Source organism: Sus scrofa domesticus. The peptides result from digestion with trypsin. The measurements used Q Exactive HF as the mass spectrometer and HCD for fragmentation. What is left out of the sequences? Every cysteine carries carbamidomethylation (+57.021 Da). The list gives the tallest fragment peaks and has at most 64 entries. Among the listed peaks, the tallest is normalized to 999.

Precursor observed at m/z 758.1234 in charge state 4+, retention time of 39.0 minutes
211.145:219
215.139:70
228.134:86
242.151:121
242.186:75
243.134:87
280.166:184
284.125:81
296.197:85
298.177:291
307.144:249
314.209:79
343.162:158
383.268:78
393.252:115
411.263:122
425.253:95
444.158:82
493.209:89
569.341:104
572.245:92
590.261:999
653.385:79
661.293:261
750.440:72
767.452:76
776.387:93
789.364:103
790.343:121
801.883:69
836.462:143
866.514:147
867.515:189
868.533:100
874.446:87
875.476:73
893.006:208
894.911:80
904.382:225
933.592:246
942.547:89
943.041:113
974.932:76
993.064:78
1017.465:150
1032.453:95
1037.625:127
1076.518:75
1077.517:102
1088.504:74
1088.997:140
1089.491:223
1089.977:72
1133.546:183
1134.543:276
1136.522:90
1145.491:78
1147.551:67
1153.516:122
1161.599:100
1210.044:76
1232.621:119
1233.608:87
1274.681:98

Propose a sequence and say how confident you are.
LSPLSLLELDNQEHGGHTALNEAPGECK (98%)

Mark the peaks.
211.15 [internal-PL]; 215.14 [internal-LE-CO]; 228.13 [internal-LN]; 243.13 [internal-LE]; 280.17 [b3-H2O+]; 284.13 [internal-PGE]; 296.20 [internal-LSL-H2O]; 298.18 [b3+]; 307.14 [y2+]; 314.21 [internal-LSL]; 343.16 [internal-LDN]; 383.27 [a4+]; 393.25 [b4-H2O+]; 411.26 [b4+]; 444.16 [internal-PGEC]; 493.21 [y4+]; 572.25 [y5-H2O+]; 590.26 [y5+]; 653.39 [internal-PLSLLE]; 661.29 [y6+]; 789.36 [y15++]; 790.34 [y7+]; 904.38 [y8+]; 974.93 [y18++]; 1017.47 [y9+]; 1032.45 [y19++]; 1088.50 [y10+]; 1089.00 [y20++]; 1089.49 [y20++ 13C]; 1153.52 [y21++]; 1210.04 [y22++]